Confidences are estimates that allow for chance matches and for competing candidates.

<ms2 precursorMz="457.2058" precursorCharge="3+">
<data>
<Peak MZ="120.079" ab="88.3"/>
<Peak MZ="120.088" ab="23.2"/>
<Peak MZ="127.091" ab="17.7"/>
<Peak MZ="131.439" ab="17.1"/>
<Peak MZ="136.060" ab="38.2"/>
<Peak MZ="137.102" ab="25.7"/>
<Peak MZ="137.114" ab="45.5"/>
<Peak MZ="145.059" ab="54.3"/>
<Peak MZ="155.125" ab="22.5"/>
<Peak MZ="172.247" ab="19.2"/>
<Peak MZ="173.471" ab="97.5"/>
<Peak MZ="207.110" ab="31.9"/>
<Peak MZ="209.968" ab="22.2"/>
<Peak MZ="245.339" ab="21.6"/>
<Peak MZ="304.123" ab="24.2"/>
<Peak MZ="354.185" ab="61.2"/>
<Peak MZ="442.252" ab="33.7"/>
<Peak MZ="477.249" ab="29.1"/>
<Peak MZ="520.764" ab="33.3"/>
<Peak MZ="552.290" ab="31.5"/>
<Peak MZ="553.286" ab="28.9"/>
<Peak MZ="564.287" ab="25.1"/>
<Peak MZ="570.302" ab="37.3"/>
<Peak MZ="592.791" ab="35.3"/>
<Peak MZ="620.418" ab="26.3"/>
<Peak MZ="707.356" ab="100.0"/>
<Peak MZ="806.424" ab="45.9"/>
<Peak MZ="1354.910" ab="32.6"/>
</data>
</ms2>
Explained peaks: [(155.13, "y1+ +K[+8.0142]"), (145.06, "b2+ +SG"), (137.11, "y1-H2O+"), (442.25, "y4-H3PO4+"), (570.30, "y5-H3PO4+"), (707.36, "y6-H3PO4+"), (354.19, "y6-H3PO4++"), (806.42, "y7-H3PO4+"), (477.25, "y8-H3PO4++"), (520.76, "y9-H3PO4++"), (564.29, "y10-H3PO4++"), (592.79, "y11-H3PO4++"), (120.08, "immonium F")]
ID: SGSSFVHQAS[+79.9663]FK[+8.0142]
Posterior probability: 0.99
Theoretical neutral mass: 1368.5955 Da
Error: +0.1 ppm
Bond coverage: 2 of 11
Protein: E3 SUMO-protein ligase RanBP2 (RANBP2, P49792)
Residues: 1447-1458
Observed mass: 1368.596 Da

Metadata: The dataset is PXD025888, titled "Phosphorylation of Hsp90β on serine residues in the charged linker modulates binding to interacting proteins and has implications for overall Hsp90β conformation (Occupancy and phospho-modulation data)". Taxonomy: Homo sapiens. Instrument | Orbitrap Fusion.